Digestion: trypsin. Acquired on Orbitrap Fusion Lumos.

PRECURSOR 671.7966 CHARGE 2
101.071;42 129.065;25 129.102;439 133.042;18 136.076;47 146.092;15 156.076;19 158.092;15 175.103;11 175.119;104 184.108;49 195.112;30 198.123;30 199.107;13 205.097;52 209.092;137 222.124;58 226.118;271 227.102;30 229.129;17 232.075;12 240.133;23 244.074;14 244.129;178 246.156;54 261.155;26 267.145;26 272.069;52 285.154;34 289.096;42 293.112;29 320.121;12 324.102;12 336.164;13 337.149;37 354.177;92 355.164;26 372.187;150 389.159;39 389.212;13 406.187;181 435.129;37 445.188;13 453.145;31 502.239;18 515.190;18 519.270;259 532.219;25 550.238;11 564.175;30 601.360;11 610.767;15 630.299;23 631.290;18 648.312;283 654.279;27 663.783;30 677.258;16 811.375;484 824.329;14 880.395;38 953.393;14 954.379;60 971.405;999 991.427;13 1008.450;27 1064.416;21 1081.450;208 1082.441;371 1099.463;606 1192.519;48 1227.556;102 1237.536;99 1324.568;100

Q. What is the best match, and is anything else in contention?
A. DKQC(+57.02)YELC(+57.02)AR
Conf.: 99%

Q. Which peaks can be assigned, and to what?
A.
mz,ion
101.071,imm. Q
133.042,imm. C(cam)
136.076,imm. Y
158.092,y1-NH3
175.119,y1
226.118,b2-H2O
227.102,b2-NH3
229.129,y2-NH3
232.075,C(+57.02)A internal
244.129,b2
246.156,y2
289.096,QC(+57.02) internal
293.112,YE internal
324.102,C(+57.02)Y internal
354.177,b3-H2O
355.164,b3-NH3
372.187,b3
389.159,y3-NH3
406.187,y3
435.129,C(+57.02)YE-H2O internal
453.145,C(+57.02)YE internal
502.239,y4-NH3
515.190,b4-NH3
519.270,y4
532.219,b4
550.238,y8^2+
630.299,y5-H2O
631.290,y5-NH3
648.312,y5
811.375,y6
824.329,b6
953.393,y7-H2O
954.379,y7-NH3
971.405,y7
1081.450,y8-H2O
1082.441,y8-NH3
1099.463,y8
1227.556,y9

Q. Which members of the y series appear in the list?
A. y1, y2, y3, y4, y5, y6, y7, y8 and y9.

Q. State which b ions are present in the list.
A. b2, b3, b4 and b6.

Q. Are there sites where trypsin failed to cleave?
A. Cleavage was missed after K2, for a total of 1.

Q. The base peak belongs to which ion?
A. The ion at m/z 971.405 is y7, corresponding to the last 7 residues (CYELCAR), charge 1+.